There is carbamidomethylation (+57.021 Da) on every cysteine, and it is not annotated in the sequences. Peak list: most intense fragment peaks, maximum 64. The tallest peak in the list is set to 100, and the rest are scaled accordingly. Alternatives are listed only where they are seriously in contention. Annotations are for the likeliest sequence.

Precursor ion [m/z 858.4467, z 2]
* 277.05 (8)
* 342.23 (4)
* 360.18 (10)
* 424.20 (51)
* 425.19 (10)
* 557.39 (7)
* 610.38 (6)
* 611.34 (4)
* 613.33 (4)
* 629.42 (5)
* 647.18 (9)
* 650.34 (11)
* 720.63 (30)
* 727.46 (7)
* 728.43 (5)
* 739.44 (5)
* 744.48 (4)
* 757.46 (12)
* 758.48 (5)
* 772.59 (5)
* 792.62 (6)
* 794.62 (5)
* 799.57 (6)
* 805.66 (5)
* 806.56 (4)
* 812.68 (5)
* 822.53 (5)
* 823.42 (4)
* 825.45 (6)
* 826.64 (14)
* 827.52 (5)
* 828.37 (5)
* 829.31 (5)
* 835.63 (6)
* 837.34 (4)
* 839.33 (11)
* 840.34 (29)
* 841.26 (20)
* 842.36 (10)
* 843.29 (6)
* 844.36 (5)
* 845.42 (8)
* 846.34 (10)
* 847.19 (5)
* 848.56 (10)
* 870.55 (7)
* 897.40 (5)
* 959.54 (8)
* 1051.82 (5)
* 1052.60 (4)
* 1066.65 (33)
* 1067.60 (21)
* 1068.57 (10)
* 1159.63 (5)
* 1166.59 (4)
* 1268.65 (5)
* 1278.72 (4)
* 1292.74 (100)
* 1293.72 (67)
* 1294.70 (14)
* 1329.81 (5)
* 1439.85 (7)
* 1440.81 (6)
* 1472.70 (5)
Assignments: b2 = 277.05; b3 = 424.20; b3 13C = 425.19; y5 = 557.39; y12 2+ = 647.18; b5 = 650.34; y13 2+ = 720.63; y7-H2O = 739.44; y7 = 757.46; y7 13C = 758.48; b7-H2O = 828.37; b7 = 846.34; b7 13C = 847.19; y8 = 870.55; b8 = 959.54; y10 = 1066.65; y10 13C = 1067.60; b10 = 1159.63; y12 = 1292.74; y12 13C = 1293.72; y13 = 1439.85; y13 13C = 1440.81; b13 = 1472.70
Best candidate: M(+15.99)EFPEPVISLAIEPK - 99%
Modified residues: oxidation on M1
Molecular formula: C79H126N16O24S
Calculated monoisotopic mass: 1714.8852 Da
Share of listed intensity explained: 60%
Cleavages seen: 7 of 14
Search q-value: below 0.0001

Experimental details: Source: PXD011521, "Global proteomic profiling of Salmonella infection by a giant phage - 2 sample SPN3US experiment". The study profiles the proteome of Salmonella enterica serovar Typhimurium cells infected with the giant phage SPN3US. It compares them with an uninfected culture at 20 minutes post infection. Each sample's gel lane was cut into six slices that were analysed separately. Digestion was done with trypsin. The instrument was LTQ Orbitrap Velos. Fragment masses are of low resolution, good to about 0.5 m/z.